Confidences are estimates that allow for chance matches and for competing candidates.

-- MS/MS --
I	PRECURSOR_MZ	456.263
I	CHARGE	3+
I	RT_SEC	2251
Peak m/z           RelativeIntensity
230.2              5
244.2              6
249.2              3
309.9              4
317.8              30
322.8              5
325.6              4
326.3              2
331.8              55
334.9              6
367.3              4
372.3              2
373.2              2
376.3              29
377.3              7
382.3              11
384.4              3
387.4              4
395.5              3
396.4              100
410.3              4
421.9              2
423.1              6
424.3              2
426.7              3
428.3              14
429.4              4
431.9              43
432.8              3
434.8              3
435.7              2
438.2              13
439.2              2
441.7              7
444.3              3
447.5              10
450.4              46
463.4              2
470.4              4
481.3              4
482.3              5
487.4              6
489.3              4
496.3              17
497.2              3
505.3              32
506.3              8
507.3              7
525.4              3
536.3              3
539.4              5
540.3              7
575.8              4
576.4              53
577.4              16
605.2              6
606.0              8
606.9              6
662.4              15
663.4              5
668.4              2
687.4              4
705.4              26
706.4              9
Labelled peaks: 376.3 y1 +K[TMT6plex] | 505.3 y2 +E | 576.4 y3 +A | 705.4 y4 +E | 428.3 b2 +[TMT6plex]-PT | 525.4 b3 +P | 662.4 b4 +H | 331.8 b4^2 | 396.4 b5^2 +E | 431.9 b6^2 +A | 496.3 b7^2 +E | 410.3 b2-H2O | 450.4 precursor-H2O^3 | 377.3 y1 13C | 429.4 b2 13C | 506.3 y2 13C | 577.4 y3 13C | 663.4 b4 13C | 706.4 y4 13C
Best candidate: [TMT6plex]-PTPHEAEK[TMT6plex] (prob. 0.99)
Modifications: a TMT 6/10/11-plex tag on the N-terminus and a TMT 6/10/11-plex tag on K8 | Elemental formula: C55[13C]8H101N13[15N]2O18 | Intensity explained: 68% | Bond coverage: 6 of 7 | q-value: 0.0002 | Source protein: Regulator of G-protein signaling 19 (RGS19, P49795) | Location: 2-9 | Organism: Homo sapiens | Observed mass: 1365.767 Da

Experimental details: Species of origin: Homo sapiens. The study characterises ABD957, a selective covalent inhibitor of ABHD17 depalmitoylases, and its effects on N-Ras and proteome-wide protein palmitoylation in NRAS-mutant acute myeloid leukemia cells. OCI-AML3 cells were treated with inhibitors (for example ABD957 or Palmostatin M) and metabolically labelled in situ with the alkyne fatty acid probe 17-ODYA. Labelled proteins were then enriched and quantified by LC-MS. Conditions of this sample: strain: OCI-AML3; material: cells. Protein digestion was performed with trypsin. Which fragmentation method? CID. Fragments were measured at unit resolution, so match them within 0.5 m/z.